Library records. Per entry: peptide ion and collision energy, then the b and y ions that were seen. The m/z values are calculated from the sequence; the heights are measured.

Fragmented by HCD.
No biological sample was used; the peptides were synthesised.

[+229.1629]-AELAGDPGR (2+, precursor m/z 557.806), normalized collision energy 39
329.193: 100 = y3
786.419: 48 = b6
175.119: 16 = y1
430.250: 11 = b2
543.334: 7 = b3
301.207: 5 = b1
614.371: 5 = b4
671.393: 3 = b5
685.363: 1 = y7

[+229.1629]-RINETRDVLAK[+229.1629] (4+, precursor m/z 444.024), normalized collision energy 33
447.313: 100 = y2
372.210: 65 = b7^3
376.276: 47 = y1
516.324: 21 = y7^2
560.397: 19 = y3
659.465: 12 = y4
371.724: 9 = b4^2
333.868: 7 = b6^3
442.928: 7 = b9^3
405.233: 6 = b8^3
557.812: 6 = b7^2
193.639: 4 = b1^2
224.160: 4 = y2^2
466.607: 4 = b10^3
580.845: 4 = y8^2
637.867: 4 = y9^2
699.407: 4 = b10^2
307.203: 3 = b3^2
422.248: 3 = b5^2
663.888: 3 = b9^2
694.409: 3 = y10^2
386.271: 1 = b1
607.346: 1 = b8^2
774.492: 1 = y5

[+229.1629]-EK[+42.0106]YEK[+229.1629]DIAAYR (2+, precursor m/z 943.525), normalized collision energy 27
593.341: 100 = y5
1293.709: 39 = b6
175.119: 30 = y1
764.422: 27 = y10^2
359.213: 13 = b1
856.469: 13 = b10^2
529.318: 12 = b2
821.424: 11 = b4
480.257: 10 = y4
1065.625: 8 = y7
409.219: 7 = y3
533.316: 7 = y7^2
774.937: 7 = b9^2
338.182: 6 = y2
647.358: 5 = b6^2
692.382: 5 = b3
708.367: 5 = y6
739.419: 5 = b8^2
1357.731: 5 = y9
1711.931: 5 = b10
703.900: 4 = b7^2
679.369: 3 = y9^2
1178.682: 3 = b5
1194.668: 3 = y8
1406.793: 3 = b7
1527.837: 3 = y10
1548.867: 3 = b9
1477.830: 2 = b8